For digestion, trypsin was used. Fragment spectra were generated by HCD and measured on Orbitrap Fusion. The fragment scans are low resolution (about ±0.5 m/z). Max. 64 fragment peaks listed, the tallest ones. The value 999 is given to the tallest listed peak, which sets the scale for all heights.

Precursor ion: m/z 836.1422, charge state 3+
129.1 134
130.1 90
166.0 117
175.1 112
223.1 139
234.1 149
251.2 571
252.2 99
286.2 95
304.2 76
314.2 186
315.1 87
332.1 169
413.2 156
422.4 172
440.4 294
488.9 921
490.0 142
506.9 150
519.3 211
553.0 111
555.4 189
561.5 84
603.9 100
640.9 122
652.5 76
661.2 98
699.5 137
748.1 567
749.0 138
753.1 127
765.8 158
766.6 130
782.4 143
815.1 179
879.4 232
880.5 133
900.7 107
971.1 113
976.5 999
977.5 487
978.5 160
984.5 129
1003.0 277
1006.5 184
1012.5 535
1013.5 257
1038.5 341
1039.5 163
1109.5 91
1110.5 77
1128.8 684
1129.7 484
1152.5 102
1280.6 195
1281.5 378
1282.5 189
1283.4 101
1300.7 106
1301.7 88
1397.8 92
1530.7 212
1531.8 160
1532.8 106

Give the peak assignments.
y1	175.1
a2	223.1
b2	251.2
y8^2	440.4
y9^2	488.9
b10^2	506.9
y10^2	553.0
b11^2	555.4
b5	561.5
b12^2	603.9
b13^2	652.5
y13^2	699.5
y14^2	748.1
y22^3	753.1
b15^2	765.8
y7	782.4
y8	879.4
y9	976.5
y9 M+1	977.5
a10	984.5
b10	1012.5
b10 M+1	1013.5
b11	1109.5
b11 M+1	1110.5
y22^2	1128.8
y12	1300.7
y12 M+1	1301.7
y13	1397.8
b15	1530.7
b15 M+1	1531.8

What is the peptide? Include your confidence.
LHPGREGPPAPPPVKPPPSPVNIR - 0.99

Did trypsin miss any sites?
1 missed, following R5.